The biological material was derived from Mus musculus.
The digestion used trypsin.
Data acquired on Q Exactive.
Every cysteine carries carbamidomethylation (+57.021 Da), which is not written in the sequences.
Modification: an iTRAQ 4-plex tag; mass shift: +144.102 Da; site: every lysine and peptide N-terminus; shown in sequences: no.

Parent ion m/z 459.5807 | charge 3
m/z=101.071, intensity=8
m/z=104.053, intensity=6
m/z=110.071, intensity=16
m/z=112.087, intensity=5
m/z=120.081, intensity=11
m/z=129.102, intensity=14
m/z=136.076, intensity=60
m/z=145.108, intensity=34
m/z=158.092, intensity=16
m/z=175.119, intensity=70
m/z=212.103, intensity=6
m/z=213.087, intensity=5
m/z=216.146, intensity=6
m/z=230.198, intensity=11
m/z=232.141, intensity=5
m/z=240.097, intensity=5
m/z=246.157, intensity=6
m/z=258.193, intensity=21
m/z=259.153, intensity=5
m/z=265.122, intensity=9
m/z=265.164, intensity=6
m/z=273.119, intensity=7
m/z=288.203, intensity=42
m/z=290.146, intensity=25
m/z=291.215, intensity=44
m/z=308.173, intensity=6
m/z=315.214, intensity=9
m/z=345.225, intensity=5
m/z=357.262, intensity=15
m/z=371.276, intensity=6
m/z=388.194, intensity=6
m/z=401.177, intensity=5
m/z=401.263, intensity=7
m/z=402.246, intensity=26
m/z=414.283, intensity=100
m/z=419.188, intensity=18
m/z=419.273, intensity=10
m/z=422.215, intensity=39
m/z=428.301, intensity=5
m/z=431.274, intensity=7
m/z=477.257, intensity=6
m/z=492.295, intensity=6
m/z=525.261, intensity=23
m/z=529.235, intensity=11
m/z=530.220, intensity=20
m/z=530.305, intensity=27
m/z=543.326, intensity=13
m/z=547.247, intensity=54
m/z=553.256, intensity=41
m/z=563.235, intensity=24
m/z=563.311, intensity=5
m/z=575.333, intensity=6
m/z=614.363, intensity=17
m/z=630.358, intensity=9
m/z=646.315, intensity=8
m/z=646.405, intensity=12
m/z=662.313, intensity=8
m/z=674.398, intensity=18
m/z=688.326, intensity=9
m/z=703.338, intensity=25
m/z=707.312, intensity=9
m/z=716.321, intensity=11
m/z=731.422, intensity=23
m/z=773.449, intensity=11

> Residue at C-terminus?
It is arginine (R).

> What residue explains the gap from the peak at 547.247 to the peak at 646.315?
The observed gap, 99.068, agrees with the residue mass of valine (V), 99.068.

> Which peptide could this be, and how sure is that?
* LVGPYGVQEDR - very strong, 99%

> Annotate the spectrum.
  101.071 imm(Q)
  112.087 imm(R-NH3)
  136.076 imm(Y)
  145.108 tag ion
  158.092 y1-NH3
  175.119 y1
  230.198 a1
  258.193 b1
  265.122 y4-H2O(2+)
  273.119 y2-NH3
  290.146 y2
  357.262 b2
  401.177 y3-H2O
  414.283 b3
  419.188 y3
  529.235 y4-H2O
  530.220 y4-NH3
  547.247 y4
  646.315 y5
  646.405 a5
  674.398 b5
  703.338 y6
  731.422 b6

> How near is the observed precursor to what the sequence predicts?
Error in ppm: -1.1 (calculated m/z 459.5812).

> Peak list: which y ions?
y1, y2, y3, y4, y5 and y6.

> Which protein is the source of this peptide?
Transmembrane protein 210 (Tmem210, Q9D2F0), residues 86 to 96.

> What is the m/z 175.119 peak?
Peak m/z 175.119 -> y1: the last residue (R), charge 1+.